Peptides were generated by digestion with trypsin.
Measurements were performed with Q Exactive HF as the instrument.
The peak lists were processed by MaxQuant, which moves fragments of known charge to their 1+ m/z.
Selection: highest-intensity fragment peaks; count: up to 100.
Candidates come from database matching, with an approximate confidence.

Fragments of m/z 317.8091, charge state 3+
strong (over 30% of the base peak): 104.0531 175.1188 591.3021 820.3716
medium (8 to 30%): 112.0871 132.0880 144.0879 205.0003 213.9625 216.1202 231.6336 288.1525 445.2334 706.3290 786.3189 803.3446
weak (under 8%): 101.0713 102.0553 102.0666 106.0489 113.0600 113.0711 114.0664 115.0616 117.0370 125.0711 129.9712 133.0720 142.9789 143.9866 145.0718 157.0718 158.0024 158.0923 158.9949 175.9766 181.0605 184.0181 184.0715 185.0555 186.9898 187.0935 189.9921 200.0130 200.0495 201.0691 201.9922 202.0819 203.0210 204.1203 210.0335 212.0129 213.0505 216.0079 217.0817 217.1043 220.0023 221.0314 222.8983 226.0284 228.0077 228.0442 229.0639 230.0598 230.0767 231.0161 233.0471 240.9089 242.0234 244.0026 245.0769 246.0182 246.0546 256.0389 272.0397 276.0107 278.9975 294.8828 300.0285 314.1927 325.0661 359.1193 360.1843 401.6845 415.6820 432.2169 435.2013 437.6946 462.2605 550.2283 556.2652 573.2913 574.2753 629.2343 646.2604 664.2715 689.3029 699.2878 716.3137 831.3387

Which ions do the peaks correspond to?
175.1188 y1 +R
462.2605 y3 +MR
231.6336 y3++
591.3021 y4 +E
706.3290 y5 +D
820.3716 y6 +N
158.0923 y1-NH3
314.1927 y2-NH3
445.2334 y3-NH3
573.2913 y4-H2O
574.2753 y4-NH3
689.3029 y5-NH3
803.3446 y6-NH3
401.6845 y6-H2O++
229.0639 b2-NH3
202.0819 internal-ND-CO
217.0817 internal-DE-CO
230.0767 internal-ND
245.0769 internal-DE
359.1193 internal-NDE
102.0553 imm. E
104.0531 imm. M
112.0871 imm. R-NH3

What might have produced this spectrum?
MNDEMRR
Confidence: 99%
Next best: n/a

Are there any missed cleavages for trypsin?
1, located after R6.